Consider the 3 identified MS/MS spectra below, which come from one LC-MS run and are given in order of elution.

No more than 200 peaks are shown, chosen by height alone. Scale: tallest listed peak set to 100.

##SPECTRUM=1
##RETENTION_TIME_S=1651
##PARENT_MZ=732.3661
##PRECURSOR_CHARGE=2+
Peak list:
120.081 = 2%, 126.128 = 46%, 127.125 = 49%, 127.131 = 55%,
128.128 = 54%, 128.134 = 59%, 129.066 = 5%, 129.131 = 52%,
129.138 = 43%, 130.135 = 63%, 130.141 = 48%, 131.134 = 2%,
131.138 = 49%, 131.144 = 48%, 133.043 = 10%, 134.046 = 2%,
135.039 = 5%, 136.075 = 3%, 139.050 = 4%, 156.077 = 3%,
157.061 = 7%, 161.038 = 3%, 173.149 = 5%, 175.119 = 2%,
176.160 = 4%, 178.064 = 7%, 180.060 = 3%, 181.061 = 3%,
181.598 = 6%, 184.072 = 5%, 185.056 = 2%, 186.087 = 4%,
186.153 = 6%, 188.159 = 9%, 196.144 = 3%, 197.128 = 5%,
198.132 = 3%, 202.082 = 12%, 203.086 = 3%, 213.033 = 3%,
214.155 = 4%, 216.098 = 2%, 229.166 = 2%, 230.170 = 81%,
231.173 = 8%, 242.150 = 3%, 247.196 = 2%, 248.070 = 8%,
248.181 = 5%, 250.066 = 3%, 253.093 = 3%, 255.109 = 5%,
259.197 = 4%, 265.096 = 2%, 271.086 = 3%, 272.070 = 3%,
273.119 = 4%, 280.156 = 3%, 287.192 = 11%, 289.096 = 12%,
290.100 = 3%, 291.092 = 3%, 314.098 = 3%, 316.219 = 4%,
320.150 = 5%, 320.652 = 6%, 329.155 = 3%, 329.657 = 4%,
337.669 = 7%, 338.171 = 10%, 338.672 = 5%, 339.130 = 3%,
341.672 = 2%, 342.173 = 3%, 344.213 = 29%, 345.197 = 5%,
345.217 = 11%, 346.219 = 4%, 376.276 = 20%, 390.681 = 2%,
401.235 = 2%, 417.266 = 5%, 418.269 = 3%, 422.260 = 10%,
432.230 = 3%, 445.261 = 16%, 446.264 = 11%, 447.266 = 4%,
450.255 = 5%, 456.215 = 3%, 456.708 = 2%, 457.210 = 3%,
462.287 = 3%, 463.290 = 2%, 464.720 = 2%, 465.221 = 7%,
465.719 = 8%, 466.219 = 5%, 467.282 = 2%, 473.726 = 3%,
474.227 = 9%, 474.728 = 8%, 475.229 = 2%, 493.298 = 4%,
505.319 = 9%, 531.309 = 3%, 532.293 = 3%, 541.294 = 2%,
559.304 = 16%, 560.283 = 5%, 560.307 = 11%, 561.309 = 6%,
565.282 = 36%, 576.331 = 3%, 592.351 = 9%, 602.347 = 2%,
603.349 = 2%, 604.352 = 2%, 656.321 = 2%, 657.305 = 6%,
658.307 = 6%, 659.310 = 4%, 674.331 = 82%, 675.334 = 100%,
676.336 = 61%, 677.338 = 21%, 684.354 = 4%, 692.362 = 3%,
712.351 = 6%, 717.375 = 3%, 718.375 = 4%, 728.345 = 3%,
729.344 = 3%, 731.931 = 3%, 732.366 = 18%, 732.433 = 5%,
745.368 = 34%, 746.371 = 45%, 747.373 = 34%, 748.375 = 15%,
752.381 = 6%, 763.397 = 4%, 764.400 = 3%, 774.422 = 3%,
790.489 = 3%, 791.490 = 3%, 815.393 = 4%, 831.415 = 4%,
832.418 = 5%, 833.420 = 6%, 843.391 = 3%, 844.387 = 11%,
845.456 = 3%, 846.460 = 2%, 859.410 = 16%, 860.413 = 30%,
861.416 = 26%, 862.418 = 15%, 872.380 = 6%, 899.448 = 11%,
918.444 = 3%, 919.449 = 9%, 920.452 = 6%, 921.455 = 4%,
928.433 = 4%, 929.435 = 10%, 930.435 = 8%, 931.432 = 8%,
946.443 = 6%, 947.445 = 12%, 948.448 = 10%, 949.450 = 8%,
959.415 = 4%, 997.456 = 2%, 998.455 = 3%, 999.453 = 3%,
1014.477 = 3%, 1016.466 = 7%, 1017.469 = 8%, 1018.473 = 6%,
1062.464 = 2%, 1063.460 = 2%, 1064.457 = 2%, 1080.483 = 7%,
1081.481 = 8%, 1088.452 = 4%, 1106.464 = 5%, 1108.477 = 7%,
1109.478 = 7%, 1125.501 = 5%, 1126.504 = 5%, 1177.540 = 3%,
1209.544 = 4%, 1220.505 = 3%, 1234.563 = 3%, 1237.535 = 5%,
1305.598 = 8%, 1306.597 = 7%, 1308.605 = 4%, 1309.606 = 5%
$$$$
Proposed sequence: [TMT6plex]-GYDFC[Carbamidomethyl]SEK[TMT6plex]
Estimated confidence: highly likely, 90%
Calculated monoisotopic mass: 1462.7168 Da
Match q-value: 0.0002
Measured neutral mass: 1462.718 Da
Peak labels: 376.276 [y1], 505.319 [y2], 592.351 [y3], 752.381 [y4], 899.448 [y5], 1014.477 [y6], 1177.540 [y7], 287.192 [b1], 450.255 [b2], 565.282 [b3], 712.351 [b4], 872.380 [b5], 959.415 [b6], 1088.452 [b7], 997.456 [y6-NH3], 259.197 [a1], 422.260 [a2], 684.354 [a4], 844.387 [a5], 732.366 [precursor 2+], 120.081 [immonium F], 133.043 [immonium C(cam)], 136.075 [immonium Y], 230.170 [tag ion], 126.128 [reporter], 127.125 [reporter], 127.131 [reporter], 128.128 [reporter], 128.134 [reporter], 129.131 [reporter], 129.138 [reporter], 130.135 [reporter], 130.141 [reporter], 131.134 [reporter], 131.138 [reporter], 131.144 [reporter], 134.046 [immonium C(cam) iso1], 231.173 [tag ion iso1]

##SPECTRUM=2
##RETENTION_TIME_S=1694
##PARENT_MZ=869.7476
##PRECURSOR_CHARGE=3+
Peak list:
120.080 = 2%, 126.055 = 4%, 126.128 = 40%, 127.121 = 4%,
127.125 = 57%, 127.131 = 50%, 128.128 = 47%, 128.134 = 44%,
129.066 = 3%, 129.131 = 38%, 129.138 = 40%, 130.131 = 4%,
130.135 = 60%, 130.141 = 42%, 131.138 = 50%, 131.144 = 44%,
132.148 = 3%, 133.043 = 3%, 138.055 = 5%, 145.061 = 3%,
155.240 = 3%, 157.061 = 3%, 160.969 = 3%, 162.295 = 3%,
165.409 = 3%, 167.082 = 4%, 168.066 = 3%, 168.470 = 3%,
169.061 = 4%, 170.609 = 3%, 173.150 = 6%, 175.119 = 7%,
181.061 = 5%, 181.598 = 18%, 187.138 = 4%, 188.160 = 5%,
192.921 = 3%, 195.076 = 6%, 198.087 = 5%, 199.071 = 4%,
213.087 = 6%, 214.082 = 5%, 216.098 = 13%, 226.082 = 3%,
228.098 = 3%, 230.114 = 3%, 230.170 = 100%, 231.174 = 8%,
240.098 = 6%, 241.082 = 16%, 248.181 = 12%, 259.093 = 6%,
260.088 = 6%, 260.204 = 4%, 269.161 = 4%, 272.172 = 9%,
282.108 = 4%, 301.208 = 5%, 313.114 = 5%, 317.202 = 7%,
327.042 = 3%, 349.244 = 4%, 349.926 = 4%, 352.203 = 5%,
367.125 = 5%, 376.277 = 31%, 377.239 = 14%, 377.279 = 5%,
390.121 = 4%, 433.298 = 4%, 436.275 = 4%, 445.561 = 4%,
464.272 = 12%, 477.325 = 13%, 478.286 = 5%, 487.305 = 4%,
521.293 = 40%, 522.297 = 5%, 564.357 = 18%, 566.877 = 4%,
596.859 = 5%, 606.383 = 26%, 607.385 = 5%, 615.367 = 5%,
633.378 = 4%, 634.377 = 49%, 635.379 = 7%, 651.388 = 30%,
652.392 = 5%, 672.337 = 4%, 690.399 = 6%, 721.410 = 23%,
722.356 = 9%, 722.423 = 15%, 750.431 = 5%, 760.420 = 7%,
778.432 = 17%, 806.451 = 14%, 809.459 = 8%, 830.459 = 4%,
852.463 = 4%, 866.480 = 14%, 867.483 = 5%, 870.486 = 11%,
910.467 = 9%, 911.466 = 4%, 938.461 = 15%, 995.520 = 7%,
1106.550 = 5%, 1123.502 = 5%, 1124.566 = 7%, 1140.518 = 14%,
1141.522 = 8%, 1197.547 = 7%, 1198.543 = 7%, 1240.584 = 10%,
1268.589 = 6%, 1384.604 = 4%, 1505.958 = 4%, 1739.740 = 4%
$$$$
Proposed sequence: [TMT6plex]-FSGISGC[Carbamidomethyl]SDGASQEEGSASSTK[TMT6plex]
Estimated confidence: almost certain, 99%
Calculated monoisotopic mass: 2606.2172 Da
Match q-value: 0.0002
Measured neutral mass: 2606.221 Da
Peak labels: 376.277 [y1], 477.325 [y2], 564.357 [y3], 651.388 [y4], 722.423 [y5], 809.459 [y6], 866.480 [y7], 995.520 [y8], 1124.566 [y9], 377.239 [b1], 464.272 [b2], 521.293 [b3], 634.377 [b4], 721.410 [b5], 778.432 [b6], 938.461 [b7], 1140.518 [b9], 1197.547 [b10], 1268.589 [b11], 633.378 [y4-H2O], 1106.550 [y9-H2O], 760.420 [b6-H2O], 349.244 [a1], 436.275 [a2], 606.383 [a4], 910.467 [a7], 1240.584 [a11], 129.066 [GA internal], 145.061 [SG internal], 198.087 [SQ-H2O internal], 216.098 [SQ internal], 241.082 [EE-H2O internal], 259.093 [EE internal], 260.088 [SDG internal], 120.080 [immonium F], 133.043 [immonium C(cam)], 230.170 [tag ion], 126.128 [reporter], 127.121 [reporter], 127.125 [reporter], 127.131 [reporter], 128.128 [reporter], 128.134 [reporter], 129.131 [reporter], 129.138 [reporter], 130.131 [reporter], 130.135 [reporter], 130.141 [reporter], 131.138 [reporter], 131.144 [reporter], 132.148 [reporter iso1], 231.174 [tag ion iso1], 377.279 [y1 iso1], 522.297 [b3 iso1], 607.385 [a4 iso1], 635.379 [b4 iso1], 652.392 [y4 iso1], 867.483 [y7 iso1], 911.466 [a7 iso1], 1141.522 [b9 iso1], 1198.543 [b10 iso1]

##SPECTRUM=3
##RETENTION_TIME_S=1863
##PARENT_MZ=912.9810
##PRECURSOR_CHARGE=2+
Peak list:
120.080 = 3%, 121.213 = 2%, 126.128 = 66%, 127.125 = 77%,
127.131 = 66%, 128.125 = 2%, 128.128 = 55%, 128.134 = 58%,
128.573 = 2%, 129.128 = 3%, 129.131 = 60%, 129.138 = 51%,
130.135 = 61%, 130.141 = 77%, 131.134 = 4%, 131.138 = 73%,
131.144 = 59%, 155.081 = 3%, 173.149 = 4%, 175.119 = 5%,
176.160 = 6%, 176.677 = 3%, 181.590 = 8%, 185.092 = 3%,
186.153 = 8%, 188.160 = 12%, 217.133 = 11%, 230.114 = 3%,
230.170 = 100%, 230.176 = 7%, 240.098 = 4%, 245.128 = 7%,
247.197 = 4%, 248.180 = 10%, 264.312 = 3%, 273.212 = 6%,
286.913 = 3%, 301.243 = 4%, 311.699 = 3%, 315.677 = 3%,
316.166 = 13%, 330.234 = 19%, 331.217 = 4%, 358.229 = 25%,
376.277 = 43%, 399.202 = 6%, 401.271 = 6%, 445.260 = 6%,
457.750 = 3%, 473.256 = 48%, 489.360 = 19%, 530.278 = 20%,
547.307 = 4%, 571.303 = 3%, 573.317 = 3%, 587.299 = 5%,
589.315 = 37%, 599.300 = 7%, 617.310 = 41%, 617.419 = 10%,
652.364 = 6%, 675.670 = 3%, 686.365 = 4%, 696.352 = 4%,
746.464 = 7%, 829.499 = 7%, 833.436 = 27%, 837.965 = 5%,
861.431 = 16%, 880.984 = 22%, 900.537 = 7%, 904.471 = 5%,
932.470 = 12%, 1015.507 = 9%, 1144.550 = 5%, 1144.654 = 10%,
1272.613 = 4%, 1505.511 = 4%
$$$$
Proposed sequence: [TMT6plex]-QDGSPFAM[Oxidation]EQIK[TMT6plex]
Estimated confidence: almost certain, 99%
Calculated monoisotopic mass: 1823.9493 Da
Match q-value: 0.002
From protein: 3-hydroxyisobutyryl-CoA hydrolase, mitochondrial (Hibch, Q5XIE6)
Species: Rattus norvegicus
Measured neutral mass: 1823.947 Da
Peak labels: 376.277 [y1], 489.360 [y2], 617.419 [y3], 746.464 [y4], 358.229 [b1], 473.256 [b2], 530.278 [b3], 617.310 [b4], 861.431 [b6], 932.470 [b7], 829.499 [y5-CH4SO], 900.537 [y6-CH4SO], 1144.654 [y8-CH4SO], 599.300 [b4-H2O], 696.352 [b5-H2O], 1015.507 [b8-CH4SO], 1144.550 [b9-CH4SO], 1272.613 [b10-CH4SO], 330.234 [a1], 445.260 [a2], 589.315 [a4], 833.436 [a6], 880.984 [precursor-CH4SO 2+], 904.471 [precursor-NH3 2+], 185.092 [SP internal], 217.133 [PF-CO internal], 245.128 [PF internal], 316.166 [PFA internal], 120.080 [immonium F], 230.170 [tag ion], 126.128 [reporter], 127.125 [reporter], 127.131 [reporter], 128.125 [reporter], 128.128 [reporter], 128.134 [reporter], 129.128 [reporter], 129.131 [reporter], 129.138 [reporter], 130.135 [reporter], 130.141 [reporter], 131.134 [reporter], 131.138 [reporter], 131.144 [reporter]

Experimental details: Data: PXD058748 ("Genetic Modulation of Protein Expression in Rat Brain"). Species of origin: Rattus norvegicus. Cleavage enzyme: trypsin. The mass spectrometer used was Orbitrap Fusion, with HCD as the fragmentation method.